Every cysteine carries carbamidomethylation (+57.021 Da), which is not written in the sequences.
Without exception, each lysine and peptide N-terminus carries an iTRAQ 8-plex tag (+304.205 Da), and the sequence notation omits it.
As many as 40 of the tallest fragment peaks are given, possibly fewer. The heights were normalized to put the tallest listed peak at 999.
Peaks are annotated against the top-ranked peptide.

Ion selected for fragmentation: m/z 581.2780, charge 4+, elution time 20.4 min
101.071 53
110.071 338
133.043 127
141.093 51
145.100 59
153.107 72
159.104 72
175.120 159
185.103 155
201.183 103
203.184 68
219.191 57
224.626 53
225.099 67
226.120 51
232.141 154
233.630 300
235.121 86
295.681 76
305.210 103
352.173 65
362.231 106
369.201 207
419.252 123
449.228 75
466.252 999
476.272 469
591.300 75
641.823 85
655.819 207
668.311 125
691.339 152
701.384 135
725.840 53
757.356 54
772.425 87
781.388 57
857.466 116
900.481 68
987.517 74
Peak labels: 175.12 [y1], 232.14 [y2], 369.20 [y3], 185.10 [y3^2], 466.25 [y4], 233.63 [y4^2], 668.31 [y6], 781.39 [y7], 362.23 [b1], 419.25 [b2], 476.27 [b3], 701.38 [b5], 772.43 [b6], 900.48 [b7], 987.52 [b8], 591.30 [b10^2], 655.82 [b11^2], 691.34 [b12^2], 352.17 [y3-NH3], 449.23 [y4-NH3], 225.10 [int(SH)], 226.12 [int(PQ)], 235.12 [int(PH)], 101.07 [imm Q], 110.07 [imm H], 133.04 [imm C(cam)], 305.21 [cleaved tag]
Peptide call: GGGPQAQSHGEACLSDPHGR
Conf.: 0.99
Formula: C87[13C]7H148N33[15N]O33S
Calculated monoisotopic mass: 2321.0874 Da
Precursor mass error: -1.9 ppm
Source protein: RNA methyltransferase (MEPCE, A0A452DXD9)
Precursor neutral mass: 2321.083 Da
Order taken from the database: P4-Q5, H9-G10, S15-D16

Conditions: The material is from Capra hircus. Recorded for this sample: strain: Anhui white goat; material: ovary; itraq mix: prepubertal and pubertal ovaries. Peptides were produced with trypsin as the protease. Mass spectrometer used: Q Exactive HF.